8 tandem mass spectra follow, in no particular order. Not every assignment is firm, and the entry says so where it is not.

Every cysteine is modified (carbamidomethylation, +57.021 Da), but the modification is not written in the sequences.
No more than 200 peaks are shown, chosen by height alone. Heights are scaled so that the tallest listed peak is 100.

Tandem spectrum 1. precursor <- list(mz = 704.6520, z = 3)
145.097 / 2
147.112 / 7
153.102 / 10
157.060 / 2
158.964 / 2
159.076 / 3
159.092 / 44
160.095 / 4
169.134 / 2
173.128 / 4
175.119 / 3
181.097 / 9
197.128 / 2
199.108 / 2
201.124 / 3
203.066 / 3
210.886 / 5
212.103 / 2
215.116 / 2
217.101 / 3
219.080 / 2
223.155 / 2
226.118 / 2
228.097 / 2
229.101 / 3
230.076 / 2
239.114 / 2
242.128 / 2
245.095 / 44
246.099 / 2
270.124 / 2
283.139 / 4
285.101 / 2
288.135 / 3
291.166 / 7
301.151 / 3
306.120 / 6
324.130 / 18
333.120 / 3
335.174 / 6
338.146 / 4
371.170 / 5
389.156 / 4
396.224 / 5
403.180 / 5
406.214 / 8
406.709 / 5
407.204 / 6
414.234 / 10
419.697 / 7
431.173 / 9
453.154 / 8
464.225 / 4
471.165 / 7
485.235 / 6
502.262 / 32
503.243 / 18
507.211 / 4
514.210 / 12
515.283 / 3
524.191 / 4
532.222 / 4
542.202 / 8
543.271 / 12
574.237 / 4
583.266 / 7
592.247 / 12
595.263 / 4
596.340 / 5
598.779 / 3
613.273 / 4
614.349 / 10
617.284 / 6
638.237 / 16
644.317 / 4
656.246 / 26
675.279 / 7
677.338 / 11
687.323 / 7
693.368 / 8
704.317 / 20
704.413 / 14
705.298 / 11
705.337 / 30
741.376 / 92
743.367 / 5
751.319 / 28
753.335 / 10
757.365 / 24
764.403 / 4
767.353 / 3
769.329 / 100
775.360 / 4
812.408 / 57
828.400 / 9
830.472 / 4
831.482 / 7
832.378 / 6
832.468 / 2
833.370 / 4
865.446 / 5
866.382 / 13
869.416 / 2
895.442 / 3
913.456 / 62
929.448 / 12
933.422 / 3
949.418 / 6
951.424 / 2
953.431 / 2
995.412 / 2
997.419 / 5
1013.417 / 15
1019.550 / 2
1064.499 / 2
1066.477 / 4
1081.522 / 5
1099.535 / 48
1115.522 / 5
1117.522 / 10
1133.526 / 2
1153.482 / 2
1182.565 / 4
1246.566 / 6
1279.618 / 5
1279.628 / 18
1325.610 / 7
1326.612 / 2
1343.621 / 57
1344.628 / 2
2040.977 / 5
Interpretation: EGHM[Oxidation]AGGIPM[Oxidation]WTAPTHAGMK (75%)
Peak assignments:
147.112	y1
159.076	a2
159.092	immonium W
160.095	immonium W 13C
181.097	int. PT-H2O
199.108	int. PT
217.101	int. PM[Oxidation]-CO
219.080	int. M[Oxidation]A
239.114	int. TH
245.095	int. PM[Oxidation]
246.099	int. PM[Oxidation] 13C
270.124	int. WT-H2O
285.101	int. HM[Oxidation]
288.135	int. WT
306.120	b3-H2O
324.130	b3
333.120	int. M[Oxidation]AGG
335.174	y3
406.214	y4
406.709	y8²⁺
407.204	int. APTH
431.173	int. PM[Oxidation]W
453.154	b4-H2O
464.225	int. PTHAG
471.165	b4
507.211	b10²⁺
514.210	a5
524.191	b5-H2O
532.222	int. PM[Oxidation]WT
542.202	b5
543.271	y5
592.247	b7-CH4SO
595.263	int. PTHAGM
638.237	b7-H2O
644.317	y6
656.246	b7
741.376	y7
751.319	b8-H2O
757.365	y14²⁺
769.329	b8
812.408	y8
866.382	b9
895.442	y9-H2O
913.456	y9
949.418	b10-CH4SO
995.412	b10-H2O
1013.417	b10
1081.522	y10-H2O
1099.535	y10
1182.565	y11-CH4SO
1246.566	y11
1279.628	y12-CH4SO
1325.610	y12-H2O
1326.612	y12-H2O 13C
1343.621	y12
1344.628	y12 13C

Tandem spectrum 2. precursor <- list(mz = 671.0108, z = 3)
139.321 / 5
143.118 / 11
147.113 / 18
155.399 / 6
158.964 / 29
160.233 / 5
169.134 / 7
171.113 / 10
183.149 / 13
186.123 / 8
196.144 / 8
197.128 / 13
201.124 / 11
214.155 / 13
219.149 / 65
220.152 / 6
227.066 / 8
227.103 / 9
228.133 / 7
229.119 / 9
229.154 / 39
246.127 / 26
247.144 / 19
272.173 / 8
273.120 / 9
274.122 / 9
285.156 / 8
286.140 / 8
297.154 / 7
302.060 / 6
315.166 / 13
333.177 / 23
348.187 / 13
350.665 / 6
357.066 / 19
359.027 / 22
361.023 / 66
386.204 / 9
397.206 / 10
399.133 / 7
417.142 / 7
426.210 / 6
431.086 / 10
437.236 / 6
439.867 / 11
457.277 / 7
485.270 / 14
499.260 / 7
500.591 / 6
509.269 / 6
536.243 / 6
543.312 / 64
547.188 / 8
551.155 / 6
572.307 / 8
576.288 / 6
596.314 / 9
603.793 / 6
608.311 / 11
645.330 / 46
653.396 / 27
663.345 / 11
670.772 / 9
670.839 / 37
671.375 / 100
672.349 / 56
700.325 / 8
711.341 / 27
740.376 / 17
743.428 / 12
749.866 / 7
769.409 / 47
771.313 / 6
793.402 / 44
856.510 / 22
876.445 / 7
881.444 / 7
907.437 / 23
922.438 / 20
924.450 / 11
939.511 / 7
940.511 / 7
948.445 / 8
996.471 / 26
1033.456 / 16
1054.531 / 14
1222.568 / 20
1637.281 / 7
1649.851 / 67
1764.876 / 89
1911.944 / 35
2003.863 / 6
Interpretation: VFDGLGRPN[Deamidated]DGLPEPIADK (95%)
Mods: deamidation on N9
Mass error: +2.4 ppm
Cleavages seen: 10 of 18
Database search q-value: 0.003
Peak assignments:
147.113	y1
219.149	a2
220.152	a2 13C
228.133	int. GLG
247.144	b2
286.140	int. DGL
315.166	y3-H2O
333.177	y3
397.206	int. GLPE
426.210	int. GRPN[Deamidated]
437.236	int. LPEP
543.312	y5
576.288	y11-H2O²⁺
740.376	y14²⁺
769.409	y7
924.450	b18-NH3²⁺
939.511	y9
940.511	y9 13C
1054.531	y10
1649.851	y16
1764.876	y17
1911.944	y18

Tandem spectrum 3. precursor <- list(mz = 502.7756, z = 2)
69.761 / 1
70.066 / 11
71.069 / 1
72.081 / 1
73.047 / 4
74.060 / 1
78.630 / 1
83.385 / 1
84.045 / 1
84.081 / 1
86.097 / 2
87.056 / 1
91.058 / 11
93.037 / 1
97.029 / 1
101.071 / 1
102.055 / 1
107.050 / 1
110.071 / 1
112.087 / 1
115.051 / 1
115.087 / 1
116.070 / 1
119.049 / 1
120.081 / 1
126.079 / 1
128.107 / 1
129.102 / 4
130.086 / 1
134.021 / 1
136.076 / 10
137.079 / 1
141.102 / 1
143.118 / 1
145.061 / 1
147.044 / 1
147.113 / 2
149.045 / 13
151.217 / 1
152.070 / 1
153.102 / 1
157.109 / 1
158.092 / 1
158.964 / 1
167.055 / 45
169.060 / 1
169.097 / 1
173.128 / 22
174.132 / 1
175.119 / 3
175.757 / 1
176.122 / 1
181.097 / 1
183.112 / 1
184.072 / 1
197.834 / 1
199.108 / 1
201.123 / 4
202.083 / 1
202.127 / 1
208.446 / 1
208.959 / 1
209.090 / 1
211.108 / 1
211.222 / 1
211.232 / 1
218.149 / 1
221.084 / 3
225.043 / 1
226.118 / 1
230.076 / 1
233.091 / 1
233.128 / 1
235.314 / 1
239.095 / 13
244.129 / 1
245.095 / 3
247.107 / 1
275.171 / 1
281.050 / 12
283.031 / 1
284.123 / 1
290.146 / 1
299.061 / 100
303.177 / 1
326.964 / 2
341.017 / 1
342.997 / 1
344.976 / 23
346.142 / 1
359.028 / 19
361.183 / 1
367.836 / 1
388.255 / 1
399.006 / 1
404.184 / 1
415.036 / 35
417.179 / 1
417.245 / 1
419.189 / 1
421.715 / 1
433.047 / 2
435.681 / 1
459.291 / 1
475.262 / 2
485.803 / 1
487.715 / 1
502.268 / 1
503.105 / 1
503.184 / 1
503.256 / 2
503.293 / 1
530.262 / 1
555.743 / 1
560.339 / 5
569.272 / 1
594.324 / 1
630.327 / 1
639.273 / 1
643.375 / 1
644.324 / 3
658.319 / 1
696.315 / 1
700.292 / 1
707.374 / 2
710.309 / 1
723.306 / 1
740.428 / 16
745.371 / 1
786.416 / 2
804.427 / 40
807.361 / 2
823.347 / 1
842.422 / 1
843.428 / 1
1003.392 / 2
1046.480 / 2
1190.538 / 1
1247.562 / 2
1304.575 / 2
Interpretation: TVPM[Oxidation]TALGAK (99%)
Mods: oxidation on M4
Mass error: -0.6 ppm
Cleavages seen: 8 of 9
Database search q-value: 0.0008
Peak assignments:
70.066	immonium P
71.069	immonium P 13C
72.081	immonium V
74.060	a1
84.081	immonium K-NH3
86.097	immonium L/I
129.102	y1-H2O
130.086	y1-NH3
147.113	y1
173.128	a2
174.132	a2 13C
183.112	b2-H2O
201.123	b2
202.127	b2 13C
218.149	y2
275.171	y3
346.142	int. PM[Oxidation]T
388.255	y4
417.179	int. PM[Oxidation]TA
459.291	y5
530.262	int. PM[Oxidation]TAL
560.339	y6
643.375	y7-CH4SO
707.374	y7
740.428	y8-CH4SO
786.416	y8-H2O
804.427	y8

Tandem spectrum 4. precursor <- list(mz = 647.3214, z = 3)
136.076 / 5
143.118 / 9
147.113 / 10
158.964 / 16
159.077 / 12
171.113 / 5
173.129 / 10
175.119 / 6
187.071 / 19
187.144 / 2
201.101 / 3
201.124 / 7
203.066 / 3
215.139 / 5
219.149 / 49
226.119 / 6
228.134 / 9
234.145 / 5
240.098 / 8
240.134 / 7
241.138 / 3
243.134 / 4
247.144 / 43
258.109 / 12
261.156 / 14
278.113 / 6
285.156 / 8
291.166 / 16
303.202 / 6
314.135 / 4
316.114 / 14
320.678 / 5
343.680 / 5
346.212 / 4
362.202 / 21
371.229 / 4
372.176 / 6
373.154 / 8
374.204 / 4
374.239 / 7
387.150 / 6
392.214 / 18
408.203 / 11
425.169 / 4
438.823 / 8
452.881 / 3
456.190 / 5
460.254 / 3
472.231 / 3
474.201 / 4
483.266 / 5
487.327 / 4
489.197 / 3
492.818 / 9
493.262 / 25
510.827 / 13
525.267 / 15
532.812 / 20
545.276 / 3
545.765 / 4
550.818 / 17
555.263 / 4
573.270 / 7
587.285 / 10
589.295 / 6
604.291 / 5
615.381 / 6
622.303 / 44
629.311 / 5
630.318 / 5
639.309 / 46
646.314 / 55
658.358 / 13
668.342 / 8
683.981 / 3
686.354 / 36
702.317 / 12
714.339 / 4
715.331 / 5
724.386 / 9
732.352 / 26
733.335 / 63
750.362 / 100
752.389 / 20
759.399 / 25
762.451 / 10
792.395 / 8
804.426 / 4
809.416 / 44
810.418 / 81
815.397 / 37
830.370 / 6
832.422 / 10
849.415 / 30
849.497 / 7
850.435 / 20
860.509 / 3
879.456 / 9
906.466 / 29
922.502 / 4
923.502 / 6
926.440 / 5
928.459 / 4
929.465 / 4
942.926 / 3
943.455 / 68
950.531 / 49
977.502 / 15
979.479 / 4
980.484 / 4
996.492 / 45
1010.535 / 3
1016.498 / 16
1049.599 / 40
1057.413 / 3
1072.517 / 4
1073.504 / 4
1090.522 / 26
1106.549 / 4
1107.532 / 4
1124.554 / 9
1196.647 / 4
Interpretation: IPQM[Oxidation]TVEQFVQETTGSK isolated at M+1 (90%); alternatively IP[Oxidation]QMTVEQFVQETTGSK isolated at M+1 (5%)
Same sequence; the site is what is uncertain.
Mods: oxidation on M4
Cleavages seen: 12 of 16
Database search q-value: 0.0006
Peak assignments for the first candidate:
147.113	y1
234.145	y2
291.166	y3
373.154	int. PQM[Oxidation]
374.204	y4-H2O
392.214	y4
474.201	int. PQM[Oxidation]T
493.262	y5
573.270	int. PQM[Oxidation]TV
587.285	b5
604.291	y6-H2O
622.303	y6
658.358	a6
668.342	b6-H2O
686.354	b6
702.317	int. PQM[Oxidation]TVE
732.352	y7-H2O
733.335	y7-NH3
750.362	y7
815.397	b7
879.456	b8-CH4SO
943.455	b8
979.479	y9-NH3
980.484	y9-NH3 13C
996.492	y9
1072.517	b9-H2O
1073.504	b9-NH3
1090.522	b9
1106.549	y10-H2O
1107.532	y10-NH3
1124.554	y10

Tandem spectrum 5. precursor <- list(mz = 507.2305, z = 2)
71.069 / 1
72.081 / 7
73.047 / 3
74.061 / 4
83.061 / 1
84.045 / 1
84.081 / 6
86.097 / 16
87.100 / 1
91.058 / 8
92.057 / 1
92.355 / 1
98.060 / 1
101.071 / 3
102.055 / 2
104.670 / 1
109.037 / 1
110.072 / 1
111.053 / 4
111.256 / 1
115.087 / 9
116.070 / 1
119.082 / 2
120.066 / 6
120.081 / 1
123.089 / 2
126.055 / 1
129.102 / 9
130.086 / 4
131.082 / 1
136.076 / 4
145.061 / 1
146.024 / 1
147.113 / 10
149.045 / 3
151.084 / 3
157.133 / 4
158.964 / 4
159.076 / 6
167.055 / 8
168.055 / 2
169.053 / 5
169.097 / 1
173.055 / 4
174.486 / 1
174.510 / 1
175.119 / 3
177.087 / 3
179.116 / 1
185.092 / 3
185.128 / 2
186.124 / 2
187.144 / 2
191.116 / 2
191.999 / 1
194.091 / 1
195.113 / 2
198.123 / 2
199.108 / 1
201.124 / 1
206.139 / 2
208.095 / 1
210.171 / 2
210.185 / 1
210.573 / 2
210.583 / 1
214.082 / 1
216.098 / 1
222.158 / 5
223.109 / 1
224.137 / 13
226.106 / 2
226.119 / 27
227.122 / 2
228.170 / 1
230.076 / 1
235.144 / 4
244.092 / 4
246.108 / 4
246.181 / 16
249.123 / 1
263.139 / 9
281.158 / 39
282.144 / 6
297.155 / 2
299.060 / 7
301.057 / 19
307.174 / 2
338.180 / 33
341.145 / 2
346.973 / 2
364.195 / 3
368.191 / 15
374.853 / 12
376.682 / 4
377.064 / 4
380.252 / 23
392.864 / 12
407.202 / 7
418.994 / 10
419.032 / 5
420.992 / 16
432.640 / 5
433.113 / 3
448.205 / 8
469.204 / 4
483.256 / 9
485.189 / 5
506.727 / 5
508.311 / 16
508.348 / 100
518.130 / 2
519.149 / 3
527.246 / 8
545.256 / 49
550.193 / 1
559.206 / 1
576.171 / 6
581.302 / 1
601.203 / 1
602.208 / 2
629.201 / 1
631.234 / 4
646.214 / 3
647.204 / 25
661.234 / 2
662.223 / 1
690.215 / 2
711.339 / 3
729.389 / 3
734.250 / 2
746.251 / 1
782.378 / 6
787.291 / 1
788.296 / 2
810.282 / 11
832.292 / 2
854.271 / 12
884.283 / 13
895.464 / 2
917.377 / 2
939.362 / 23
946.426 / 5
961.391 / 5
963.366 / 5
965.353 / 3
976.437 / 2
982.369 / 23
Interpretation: GDAPQPPSSGT (90%)
Mods: none
Mass error: +0.3 ppm
Cleavages seen: 7 of 10
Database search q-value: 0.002
Peak assignments:
74.061	immonium T
84.045	immonium Q-NH3
101.071	immonium Q
102.055	y1-H2O
120.066	y1
145.061	a2
159.076	y2-H2O
173.055	b2
177.087	y2
216.098	a3
244.092	b3
246.108	y3-H2O
341.145	b4
448.205	y5
469.204	b5
527.246	y6-H2O
545.256	y6

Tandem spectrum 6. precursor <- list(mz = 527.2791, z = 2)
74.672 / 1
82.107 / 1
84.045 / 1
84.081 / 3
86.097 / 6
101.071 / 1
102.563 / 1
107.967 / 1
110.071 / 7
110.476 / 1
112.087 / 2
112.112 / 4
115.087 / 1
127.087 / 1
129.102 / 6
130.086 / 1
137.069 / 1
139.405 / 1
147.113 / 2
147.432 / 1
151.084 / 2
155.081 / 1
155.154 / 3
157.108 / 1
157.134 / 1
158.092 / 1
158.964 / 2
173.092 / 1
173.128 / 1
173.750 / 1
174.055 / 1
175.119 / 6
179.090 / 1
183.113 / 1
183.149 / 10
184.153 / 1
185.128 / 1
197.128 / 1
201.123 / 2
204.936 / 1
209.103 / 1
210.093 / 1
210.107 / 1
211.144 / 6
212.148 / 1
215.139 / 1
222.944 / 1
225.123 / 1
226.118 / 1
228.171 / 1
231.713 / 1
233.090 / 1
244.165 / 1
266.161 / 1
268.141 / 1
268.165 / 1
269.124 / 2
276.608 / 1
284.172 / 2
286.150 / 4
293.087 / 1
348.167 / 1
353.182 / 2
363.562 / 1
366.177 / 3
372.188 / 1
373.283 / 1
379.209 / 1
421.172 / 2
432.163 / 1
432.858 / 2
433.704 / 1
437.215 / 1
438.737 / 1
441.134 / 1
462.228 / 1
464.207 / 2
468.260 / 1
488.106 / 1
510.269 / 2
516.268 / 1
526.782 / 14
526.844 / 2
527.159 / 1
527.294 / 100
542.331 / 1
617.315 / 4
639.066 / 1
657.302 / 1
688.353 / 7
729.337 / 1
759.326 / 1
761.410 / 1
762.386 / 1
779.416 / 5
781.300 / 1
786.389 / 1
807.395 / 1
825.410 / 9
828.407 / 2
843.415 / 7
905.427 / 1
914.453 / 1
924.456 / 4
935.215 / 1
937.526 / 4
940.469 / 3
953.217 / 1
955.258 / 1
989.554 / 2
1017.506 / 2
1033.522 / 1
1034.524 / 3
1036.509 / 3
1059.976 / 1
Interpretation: [Delta:H(2)C(2)]-IAGNQM[Oxidation]LHK (80%)
Peak assignments:
84.045	immonium Q-NH3
84.081	immonium K-NH3
86.097	immonium L/I
101.071	immonium Q
110.071	immonium H
112.112	a1
129.102	y1-H2O
130.086	y1-NH3
147.113	y1
183.149	a2
184.153	a2 13C
211.144	b2
212.148	b2 13C
266.161	y2-H2O
268.165	b3
284.172	y2
510.269	b5
657.302	b6
779.416	y7-CH4SO
786.389	y6
843.415	y7
914.453	y8

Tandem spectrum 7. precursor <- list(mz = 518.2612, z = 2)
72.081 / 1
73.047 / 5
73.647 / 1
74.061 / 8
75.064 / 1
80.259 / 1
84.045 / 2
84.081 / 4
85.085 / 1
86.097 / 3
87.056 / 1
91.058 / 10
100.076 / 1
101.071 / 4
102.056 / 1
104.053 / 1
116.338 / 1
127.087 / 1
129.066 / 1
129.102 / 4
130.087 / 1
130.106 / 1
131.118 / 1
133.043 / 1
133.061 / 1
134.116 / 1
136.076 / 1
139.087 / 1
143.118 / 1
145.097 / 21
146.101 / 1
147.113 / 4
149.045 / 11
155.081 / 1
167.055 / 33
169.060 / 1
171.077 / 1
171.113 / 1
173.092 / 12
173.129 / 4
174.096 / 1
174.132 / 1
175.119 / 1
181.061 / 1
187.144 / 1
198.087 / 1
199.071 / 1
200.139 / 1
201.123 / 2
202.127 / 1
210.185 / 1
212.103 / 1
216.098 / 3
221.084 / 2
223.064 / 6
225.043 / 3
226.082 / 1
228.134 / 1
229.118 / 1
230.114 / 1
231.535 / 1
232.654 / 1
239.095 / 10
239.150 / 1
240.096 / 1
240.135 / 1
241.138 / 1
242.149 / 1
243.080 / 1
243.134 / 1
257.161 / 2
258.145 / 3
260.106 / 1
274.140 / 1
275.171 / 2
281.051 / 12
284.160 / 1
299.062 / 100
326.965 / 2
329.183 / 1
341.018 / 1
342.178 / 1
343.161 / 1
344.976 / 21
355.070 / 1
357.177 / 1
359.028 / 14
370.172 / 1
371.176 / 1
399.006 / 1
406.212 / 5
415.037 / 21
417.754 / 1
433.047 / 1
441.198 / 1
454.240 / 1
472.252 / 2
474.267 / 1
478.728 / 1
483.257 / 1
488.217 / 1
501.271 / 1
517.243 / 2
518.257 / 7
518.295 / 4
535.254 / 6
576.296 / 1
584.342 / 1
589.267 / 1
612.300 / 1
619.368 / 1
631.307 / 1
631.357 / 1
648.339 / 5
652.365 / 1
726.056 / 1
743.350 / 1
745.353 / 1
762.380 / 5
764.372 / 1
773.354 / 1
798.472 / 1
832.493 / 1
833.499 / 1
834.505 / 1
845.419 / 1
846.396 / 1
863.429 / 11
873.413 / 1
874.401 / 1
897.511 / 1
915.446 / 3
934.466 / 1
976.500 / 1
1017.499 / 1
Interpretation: TATNIEMQK (99%)
Mods: none
Mass error: +1.2 ppm
Cleavages seen: 8 of 8
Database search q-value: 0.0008
Peak assignments:
74.061	a1
75.064	a1 13C
84.045	immonium E-H2O
84.081	immonium K-NH3
85.085	immonium K-NH3 13C
86.097	immonium L/I
87.056	immonium N
101.071	immonium Q
102.056	immonium E
104.053	immonium M
129.102	y1-H2O
130.087	y1-NH3
130.106	y1-H2O 13C
145.097	a2
146.101	a2 13C
147.113	y1
155.081	b2-H2O
173.092	b2
174.096	b2 13C
257.161	y2-H2O
258.145	y2-NH3
274.140	b3
275.171	y2
329.183	int. TNI
357.177	int. NIE
370.172	b4-H2O
406.212	y3
483.257	b5-H2O
488.217	int. NIEM
501.271	b5
517.243	y4-H2O
518.257	precursor²⁺
535.254	y4
612.300	b6-H2O
631.307	y5-NH3
648.339	y5
745.353	y6-NH3
762.380	y6
845.419	y7-H2O
846.396	y7-NH3
863.429	y7
934.466	y8

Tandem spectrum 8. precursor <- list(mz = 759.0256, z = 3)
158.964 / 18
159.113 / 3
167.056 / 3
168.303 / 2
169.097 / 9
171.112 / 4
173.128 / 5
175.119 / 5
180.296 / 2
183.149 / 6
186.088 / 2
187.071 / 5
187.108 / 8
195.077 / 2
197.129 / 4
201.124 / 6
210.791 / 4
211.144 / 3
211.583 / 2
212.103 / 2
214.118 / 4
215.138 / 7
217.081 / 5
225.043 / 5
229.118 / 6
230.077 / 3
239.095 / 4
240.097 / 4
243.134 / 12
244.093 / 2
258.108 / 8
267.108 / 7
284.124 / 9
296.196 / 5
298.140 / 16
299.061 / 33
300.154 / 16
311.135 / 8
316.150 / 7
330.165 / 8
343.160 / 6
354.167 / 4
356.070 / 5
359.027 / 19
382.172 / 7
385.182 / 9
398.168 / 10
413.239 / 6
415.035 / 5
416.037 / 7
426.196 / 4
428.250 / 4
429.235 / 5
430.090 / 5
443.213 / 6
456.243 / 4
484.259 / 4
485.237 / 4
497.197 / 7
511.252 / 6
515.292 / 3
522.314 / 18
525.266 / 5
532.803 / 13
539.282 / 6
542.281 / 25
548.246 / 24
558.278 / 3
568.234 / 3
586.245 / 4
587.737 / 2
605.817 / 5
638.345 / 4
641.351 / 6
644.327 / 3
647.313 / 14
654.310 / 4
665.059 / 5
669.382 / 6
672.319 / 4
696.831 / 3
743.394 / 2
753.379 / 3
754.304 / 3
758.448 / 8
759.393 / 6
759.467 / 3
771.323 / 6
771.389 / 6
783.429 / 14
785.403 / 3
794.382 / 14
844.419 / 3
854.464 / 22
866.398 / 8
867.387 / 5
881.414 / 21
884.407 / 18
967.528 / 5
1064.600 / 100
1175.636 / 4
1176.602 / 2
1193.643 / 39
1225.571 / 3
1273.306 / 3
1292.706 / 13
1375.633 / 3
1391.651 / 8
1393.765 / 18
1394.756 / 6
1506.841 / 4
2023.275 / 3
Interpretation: EGAAADAANLPADNLSFVYTQH (90%)
Mods: none
Mass error: -0.1 ppm
Cleavages seen: 10 of 21
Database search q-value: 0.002
Peak assignments:
187.071	b2
214.118	int. AAA
258.108	b3
267.108	y2-NH3
284.124	int. PAD
311.135	b4-H2O
343.160	int. DNL
382.172	b5-H2O
385.182	y3
398.168	int. PADN
497.197	b6-H2O
511.252	int. FVYT
548.246	y4
568.234	b7-H2O
586.245	b7
647.313	y5
754.304	b9-NH3
771.323	b9
794.382	y6
866.398	b10-H2O
867.387	b10-NH3
881.414	y7
884.407	b10
1391.651	y12

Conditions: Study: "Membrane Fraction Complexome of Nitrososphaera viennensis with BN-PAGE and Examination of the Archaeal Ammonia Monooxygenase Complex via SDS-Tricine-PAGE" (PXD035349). The sample was prepared from Nitrososphaera viennensis EN76. Cleavage enzyme: trypsin. Run on Q Exactive HF. Multiply charged fragments may be listed at their singly charged m/z, since the data were charge-deconvoluted.